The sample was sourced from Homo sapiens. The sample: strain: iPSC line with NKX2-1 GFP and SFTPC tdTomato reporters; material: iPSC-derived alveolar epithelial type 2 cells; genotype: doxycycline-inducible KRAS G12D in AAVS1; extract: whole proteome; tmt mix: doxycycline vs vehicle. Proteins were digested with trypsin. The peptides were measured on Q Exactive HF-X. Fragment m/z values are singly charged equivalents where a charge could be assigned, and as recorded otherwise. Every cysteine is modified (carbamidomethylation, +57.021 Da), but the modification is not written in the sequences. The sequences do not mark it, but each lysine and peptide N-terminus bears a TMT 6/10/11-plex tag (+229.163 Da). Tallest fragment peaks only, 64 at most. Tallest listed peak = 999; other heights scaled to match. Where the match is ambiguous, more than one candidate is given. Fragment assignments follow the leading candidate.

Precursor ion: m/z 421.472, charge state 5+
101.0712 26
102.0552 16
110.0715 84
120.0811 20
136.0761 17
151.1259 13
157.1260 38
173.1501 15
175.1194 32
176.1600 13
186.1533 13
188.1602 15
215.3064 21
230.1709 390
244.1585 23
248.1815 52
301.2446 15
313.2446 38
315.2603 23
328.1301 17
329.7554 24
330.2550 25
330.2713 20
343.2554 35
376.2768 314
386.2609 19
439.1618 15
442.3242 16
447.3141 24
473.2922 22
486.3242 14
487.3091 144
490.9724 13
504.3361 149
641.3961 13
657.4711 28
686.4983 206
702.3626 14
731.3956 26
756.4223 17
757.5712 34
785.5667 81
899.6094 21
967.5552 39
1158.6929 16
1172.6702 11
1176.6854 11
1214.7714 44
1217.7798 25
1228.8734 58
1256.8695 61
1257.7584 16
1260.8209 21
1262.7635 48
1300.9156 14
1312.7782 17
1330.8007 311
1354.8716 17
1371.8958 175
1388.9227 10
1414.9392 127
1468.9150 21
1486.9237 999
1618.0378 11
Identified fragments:
376.2768 y1
504.3361 y2
686.4983 b2
785.5667 b3
899.6094 b4
1256.8695 b5
1371.8958 b6
1486.9237 b7
486.3242 y2-H2O
487.3091 y2-NH3
244.1585 y2-NH3++
1354.8716 b6-NH3
1468.9150 b7-H2O
301.2446 a1
757.5712 a3
1228.8734 a5
473.2922 internal KD
702.3626 internal NKDD
101.0712 immonium Q
230.1709 cleaved tag
Candidate peptides:
1. VKVNKDDIQK, 99%
Modifications: only the fixed ones | Explained intensity: 66% | Bonds covered: 8 of 9 | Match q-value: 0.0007 | Protein match: Myosin-9 (MYH9, P35579) | Position in protein: 65-74 | Protein's organism: Homo sapiens | Stretches of unproven order: V1-K2